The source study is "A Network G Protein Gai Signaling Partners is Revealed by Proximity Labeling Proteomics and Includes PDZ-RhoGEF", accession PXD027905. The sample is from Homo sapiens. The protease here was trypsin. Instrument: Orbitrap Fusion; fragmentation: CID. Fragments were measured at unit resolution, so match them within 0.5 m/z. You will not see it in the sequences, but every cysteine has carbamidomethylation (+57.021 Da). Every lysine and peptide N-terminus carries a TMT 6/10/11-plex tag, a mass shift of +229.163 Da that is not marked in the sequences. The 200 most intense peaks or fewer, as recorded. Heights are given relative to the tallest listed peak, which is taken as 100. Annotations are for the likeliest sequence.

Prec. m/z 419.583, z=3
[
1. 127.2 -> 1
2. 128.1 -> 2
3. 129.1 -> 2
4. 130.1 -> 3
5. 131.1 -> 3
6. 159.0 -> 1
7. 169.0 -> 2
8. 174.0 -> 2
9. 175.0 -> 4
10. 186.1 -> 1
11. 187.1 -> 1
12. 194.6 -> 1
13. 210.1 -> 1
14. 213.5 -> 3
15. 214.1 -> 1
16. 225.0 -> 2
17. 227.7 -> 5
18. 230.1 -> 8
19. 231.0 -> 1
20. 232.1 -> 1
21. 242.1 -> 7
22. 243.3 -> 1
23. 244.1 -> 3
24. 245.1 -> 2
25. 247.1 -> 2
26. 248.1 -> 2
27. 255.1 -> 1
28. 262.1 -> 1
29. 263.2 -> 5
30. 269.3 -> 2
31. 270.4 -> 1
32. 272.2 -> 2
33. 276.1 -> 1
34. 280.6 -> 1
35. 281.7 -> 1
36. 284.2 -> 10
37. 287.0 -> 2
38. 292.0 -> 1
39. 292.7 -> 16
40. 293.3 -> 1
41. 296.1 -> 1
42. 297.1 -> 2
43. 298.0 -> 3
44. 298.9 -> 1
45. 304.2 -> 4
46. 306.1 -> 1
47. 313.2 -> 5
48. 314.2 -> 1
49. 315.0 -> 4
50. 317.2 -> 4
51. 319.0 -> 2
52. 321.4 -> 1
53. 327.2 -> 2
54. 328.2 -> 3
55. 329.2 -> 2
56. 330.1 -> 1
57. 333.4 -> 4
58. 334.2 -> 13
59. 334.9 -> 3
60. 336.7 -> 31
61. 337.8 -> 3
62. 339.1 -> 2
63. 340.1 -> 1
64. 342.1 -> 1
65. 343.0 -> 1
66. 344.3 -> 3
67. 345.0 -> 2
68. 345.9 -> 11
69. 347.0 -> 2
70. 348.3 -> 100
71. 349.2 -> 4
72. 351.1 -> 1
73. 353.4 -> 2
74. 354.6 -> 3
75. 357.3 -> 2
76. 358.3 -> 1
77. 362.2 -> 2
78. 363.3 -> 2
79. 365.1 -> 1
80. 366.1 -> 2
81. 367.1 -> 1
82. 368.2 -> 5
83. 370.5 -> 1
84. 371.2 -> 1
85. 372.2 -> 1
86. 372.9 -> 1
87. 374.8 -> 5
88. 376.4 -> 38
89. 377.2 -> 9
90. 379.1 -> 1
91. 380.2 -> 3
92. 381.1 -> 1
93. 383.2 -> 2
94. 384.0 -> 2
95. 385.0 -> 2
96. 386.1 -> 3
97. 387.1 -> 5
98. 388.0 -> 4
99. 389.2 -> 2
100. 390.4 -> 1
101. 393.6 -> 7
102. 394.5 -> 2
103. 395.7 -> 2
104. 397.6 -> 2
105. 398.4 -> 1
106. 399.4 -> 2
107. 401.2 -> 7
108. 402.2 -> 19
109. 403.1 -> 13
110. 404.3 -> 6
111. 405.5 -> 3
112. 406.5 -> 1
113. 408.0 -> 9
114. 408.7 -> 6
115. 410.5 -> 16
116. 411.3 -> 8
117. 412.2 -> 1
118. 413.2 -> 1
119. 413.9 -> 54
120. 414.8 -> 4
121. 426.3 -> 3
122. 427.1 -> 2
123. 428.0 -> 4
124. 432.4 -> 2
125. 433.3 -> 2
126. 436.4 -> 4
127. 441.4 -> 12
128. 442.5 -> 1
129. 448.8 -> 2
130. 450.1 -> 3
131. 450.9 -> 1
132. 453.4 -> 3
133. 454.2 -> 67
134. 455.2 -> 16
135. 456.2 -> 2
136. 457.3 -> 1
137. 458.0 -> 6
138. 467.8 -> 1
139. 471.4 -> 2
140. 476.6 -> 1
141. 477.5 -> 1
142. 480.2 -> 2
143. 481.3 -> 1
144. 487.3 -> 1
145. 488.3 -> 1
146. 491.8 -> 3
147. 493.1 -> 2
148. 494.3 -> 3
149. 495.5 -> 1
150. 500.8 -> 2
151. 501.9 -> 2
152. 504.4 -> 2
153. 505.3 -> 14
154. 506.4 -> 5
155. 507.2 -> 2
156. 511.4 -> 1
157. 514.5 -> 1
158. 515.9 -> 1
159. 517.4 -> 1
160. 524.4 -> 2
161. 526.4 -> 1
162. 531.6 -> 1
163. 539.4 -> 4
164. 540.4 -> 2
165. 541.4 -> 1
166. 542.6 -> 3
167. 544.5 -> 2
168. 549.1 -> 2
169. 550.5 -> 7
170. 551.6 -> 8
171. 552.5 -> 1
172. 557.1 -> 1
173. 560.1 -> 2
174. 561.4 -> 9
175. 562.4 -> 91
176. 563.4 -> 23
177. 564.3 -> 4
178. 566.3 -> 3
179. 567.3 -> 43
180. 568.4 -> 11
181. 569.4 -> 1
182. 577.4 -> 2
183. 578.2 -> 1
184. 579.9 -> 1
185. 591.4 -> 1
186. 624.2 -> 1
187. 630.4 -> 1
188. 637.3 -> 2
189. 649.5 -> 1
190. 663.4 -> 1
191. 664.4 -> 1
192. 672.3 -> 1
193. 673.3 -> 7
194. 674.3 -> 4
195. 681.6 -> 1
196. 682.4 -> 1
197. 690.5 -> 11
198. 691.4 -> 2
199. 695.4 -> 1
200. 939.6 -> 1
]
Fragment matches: 376.4 is y_1 +K, 505.3 is y_2 +E, 562.4 is y_3 +G, 690.5 is y_4 +Q, 345.9 is y_4²⁺, 402.2 is y_5²⁺ +L, 317.2 is b_1 +S, 454.2 is b_2 +H, 567.3 is b_3 +L, 284.2 is b_3²⁺, 348.3 is b_4²⁺ +Q, 441.4 is b_6²⁺ +GE, 336.7 is y_4-H2O²⁺, 539.4 is a_3, 413.9 is p-H2O³⁺, 377.2 is y_1+i, 455.2 is b_2+i, 506.4 is y_2+i, 563.4 is y_3+i, 568.4 is b_3+i, 691.4 is y_4+i
Suggested sequence: SHLQGEK
ID confidence: secure, 99%
Molecular formula: C49[13C]8H95N13[15N]2O16
Matched intensity: 56%
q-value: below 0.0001
From protein: Cytospin-B (SPECC1, Q5M775)
Location: 556-562
Residues the ladder does not order: none